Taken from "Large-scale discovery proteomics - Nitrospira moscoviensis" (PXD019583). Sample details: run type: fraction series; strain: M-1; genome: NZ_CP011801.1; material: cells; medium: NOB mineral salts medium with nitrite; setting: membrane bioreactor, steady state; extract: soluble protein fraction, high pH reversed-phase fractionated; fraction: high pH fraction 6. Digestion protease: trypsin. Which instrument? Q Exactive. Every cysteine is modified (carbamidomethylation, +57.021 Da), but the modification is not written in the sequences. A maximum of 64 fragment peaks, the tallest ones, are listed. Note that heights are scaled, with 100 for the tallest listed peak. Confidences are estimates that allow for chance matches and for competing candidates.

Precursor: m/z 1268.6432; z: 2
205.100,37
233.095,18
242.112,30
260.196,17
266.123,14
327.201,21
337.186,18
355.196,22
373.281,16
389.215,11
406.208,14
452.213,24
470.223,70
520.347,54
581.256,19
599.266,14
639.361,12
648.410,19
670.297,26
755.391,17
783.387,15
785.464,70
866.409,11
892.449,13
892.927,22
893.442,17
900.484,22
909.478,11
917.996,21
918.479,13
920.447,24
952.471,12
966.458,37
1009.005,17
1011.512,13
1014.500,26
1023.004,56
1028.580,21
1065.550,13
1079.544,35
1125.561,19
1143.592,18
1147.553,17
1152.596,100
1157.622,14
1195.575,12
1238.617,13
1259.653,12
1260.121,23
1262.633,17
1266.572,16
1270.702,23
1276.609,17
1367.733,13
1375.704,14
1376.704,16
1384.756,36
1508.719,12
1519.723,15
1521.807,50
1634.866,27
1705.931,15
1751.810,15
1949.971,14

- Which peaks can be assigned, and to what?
  205.100: a2+
233.095: b2+
242.112: int(PGS)
260.196: y2+
266.123: int(HQ)
355.196: int(PGSL)
373.281: y3+
389.215: int(QFL)
470.223: int(PGSLD)
520.347: y4+
599.266: int(PGSLDE)
648.410: y5+
785.464: y6+
900.484: y7+
909.478: y15-NH3++
917.996: y15++
1028.580: y8+
1143.592: y20-H2O++
1152.596: y20++
1157.622: y9+
1195.575: b21++
1259.653: precursor-H2O++
1260.121: precursor-NH3++
1266.572: b12+
1270.702: y10+
1367.733: y11-NH3+
1384.756: y11+
1508.719: b14+
1521.807: y12+
1634.866: y13+
1705.931: y14+
1751.810: b16+
1949.971: y16+

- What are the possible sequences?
  TMPGSLDEALHNLEKDHQFLLK
Match confidence: 0.99

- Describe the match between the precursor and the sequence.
  That is an error of -2.9 ppm, since the calculated m/z is 1268.6469.